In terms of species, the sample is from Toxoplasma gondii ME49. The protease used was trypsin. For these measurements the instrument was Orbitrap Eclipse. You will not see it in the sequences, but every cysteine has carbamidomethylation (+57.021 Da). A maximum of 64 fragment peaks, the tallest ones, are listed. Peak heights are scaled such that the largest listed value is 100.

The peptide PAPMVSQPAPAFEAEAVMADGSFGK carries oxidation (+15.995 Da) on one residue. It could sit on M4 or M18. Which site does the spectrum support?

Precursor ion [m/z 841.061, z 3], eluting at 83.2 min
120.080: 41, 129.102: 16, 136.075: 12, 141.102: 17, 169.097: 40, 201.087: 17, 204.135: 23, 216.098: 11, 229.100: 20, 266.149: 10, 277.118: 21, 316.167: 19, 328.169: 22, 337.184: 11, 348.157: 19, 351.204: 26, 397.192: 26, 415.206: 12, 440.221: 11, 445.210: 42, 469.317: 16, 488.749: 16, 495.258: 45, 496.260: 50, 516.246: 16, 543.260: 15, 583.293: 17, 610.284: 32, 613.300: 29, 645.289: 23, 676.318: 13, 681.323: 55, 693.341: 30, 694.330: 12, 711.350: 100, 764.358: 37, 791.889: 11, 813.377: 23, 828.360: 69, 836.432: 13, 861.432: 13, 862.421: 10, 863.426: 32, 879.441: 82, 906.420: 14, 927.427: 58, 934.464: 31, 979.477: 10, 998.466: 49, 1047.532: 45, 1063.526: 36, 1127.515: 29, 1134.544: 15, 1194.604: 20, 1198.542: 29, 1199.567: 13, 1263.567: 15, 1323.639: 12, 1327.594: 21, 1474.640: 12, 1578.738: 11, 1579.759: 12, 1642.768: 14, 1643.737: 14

The modified site is M18, giving PAPMVSQPAPAFEAEAVM[Oxidation]ADGSFGK. It is M18, and not M4, that fits b7 at 711.350, y8 at 828.360 and b9 at 879.441.

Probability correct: 0.99
What each peak is: {"120.080": "immonium F", "129.102": "y1-H2O", "141.102": "a2", "169.097": "b2", "201.087": "int. EA", "204.135": "y2", "216.098": "int. SQ", "229.100": "int. PM", "266.149": "b3", "277.118": "int. FE", "316.167": "int. PAF", "328.169": "int. PMV", "348.157": "int. AFE", "351.204": "y3", "397.192": "b4", "445.210": "int. PAFE", "495.258": "y5", "496.260": "b5", "516.246": "int. PAFEA", "543.260": "int. PMVSQ", "583.293": "b6", "610.284": "y6", "613.300": "int. PAPAFE", "645.289": "int. PAFEAE", "681.323": "y7", "693.341": "b7-H2O", "694.330": "b7-NH3", "711.350": "b7", "764.358": "y8-CH4SO", "828.360": "y8", "861.432": "b9-H2O", "862.421": "b9-NH3", "863.426": "y9-CH4SO", "879.441": "b9", "927.427": "y9", "934.464": "y10-CH4SO", "998.466": "y10", "1047.532": "b11", "1127.515": "y11", "1134.544": "y12-CH4SO", "1194.604": "b12", "1198.542": "y12", "1323.639": "b13", "1327.594": "y13", "1474.640": "y14", "1578.738": "y16-CH4SO"}